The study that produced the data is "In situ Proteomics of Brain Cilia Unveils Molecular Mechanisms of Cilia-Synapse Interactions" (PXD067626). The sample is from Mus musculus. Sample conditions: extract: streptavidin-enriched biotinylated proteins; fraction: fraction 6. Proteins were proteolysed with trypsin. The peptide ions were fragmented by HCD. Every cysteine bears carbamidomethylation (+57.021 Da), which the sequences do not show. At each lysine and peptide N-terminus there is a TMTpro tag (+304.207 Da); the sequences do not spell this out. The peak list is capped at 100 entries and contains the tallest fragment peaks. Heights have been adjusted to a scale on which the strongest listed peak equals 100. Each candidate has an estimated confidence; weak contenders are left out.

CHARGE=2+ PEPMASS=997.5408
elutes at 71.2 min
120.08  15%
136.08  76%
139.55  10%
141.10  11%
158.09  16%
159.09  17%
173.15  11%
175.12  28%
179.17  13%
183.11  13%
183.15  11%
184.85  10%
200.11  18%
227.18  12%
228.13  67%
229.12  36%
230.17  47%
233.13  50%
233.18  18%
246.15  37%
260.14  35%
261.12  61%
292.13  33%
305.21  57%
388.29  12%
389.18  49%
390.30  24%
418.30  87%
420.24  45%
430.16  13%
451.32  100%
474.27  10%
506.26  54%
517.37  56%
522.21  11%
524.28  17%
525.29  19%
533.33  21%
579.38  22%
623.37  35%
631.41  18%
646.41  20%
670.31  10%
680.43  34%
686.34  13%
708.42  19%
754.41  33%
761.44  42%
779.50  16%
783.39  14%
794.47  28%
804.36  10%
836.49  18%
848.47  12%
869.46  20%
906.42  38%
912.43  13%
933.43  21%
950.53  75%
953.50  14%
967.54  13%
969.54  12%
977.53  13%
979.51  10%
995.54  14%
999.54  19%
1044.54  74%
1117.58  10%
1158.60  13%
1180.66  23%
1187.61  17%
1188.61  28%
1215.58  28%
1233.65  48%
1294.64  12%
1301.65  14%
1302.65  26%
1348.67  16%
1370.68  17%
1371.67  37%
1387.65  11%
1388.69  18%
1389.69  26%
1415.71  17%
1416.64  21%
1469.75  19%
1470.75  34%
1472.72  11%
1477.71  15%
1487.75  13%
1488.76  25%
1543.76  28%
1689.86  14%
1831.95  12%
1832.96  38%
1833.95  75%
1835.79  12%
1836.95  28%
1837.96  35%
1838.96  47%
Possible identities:
1. DIIDSFYQEQK	secure, 99%
Molecular formula: C78[13C]14H142N16[15N]4O28; Monoisotopic mass: 1993.0654 Da; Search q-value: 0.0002; Protein: Long-chain-fatty-acid--CoA ligase ACSBG1 (Acsbg1, Q99PU5); Location: 710-720; Species: Mus musculus; Observed mass: 1993.067 Da
Labelled peaks:
451.32 → y_1
579.38 → y_2
708.42 → y_3
836.49 → y_4
999.54 → y_5
1233.65 → y_7
1348.67 → y_8
420.24 → b_1
533.33 → b_2
646.41 → b_3
761.44 → b_4
848.47 → b_5
995.54 → b_6
1158.60 → b_7
1415.71 → b_9
1543.76 → b_10
977.53 → b_6-H2O
120.08 → F immonium
136.08 → Y immonium
305.21 → tag ion